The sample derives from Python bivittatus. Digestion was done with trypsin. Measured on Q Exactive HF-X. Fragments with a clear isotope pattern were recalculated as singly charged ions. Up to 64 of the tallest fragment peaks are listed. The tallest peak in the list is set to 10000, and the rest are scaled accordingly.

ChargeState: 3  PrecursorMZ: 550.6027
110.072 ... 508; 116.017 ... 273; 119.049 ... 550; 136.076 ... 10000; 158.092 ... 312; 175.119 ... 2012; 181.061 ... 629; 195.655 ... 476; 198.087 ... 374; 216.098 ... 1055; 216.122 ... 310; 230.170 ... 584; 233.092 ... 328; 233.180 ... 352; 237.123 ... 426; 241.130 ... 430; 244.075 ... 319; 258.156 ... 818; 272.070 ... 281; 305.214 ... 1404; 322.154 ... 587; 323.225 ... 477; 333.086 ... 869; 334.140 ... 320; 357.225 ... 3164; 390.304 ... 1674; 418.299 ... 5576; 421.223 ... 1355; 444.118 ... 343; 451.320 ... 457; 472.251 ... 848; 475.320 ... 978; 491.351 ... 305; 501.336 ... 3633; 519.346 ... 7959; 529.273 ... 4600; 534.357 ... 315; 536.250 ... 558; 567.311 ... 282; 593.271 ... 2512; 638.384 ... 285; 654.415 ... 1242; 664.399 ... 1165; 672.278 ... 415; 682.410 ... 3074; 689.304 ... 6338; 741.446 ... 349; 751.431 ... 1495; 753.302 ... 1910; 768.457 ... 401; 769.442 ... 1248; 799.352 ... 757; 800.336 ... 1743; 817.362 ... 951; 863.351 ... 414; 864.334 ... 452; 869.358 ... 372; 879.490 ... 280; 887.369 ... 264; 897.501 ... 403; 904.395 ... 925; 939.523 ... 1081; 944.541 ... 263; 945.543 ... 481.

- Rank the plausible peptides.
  {"(tmtpro)-ITYSQC(cam)GDVM(ox)R": "confident, 99%"}

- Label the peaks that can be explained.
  {"175.119": "y1", "322.154": "y2", "421.223": "y3", "536.250": "y4", "593.271": "y5", "753.302": "y6", "418.299": "b1", "519.346": "b2", "682.410": "b3", "769.442": "b4", "897.501": "b5", "158.092": "y1-NH3", "258.156": "y2-CH4SO", "357.225": "y3-CH4SO", "472.251": "y4-CH4SO", "529.273": "y5-CH4SO", "689.304": "y6-CH4SO", "817.362": "y7-CH4SO", "863.351": "y7-H2O", "864.334": "y7-NH3", "904.395": "y8-CH4SO", "501.336": "b2-H2O", "664.399": "b3-H2O", "751.431": "b4-H2O", "879.490": "b5-H2O", "390.304": "a1", "491.351": "a2", "654.415": "a3", "741.446": "a4", "198.087": "int SQ-H2O", "216.098": "int SQ", "333.086": "int C(cam)GD", "136.076": "immonium Y", "305.214": "cleaved tag"}

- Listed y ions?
  y1, y2, y3, y4, y5 and y6.

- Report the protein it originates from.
  Calglandulin (MYL4, A0A9F2NPL7), residues 69 to 79.

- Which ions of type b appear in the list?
  b1, b2, b3, b4 and b5.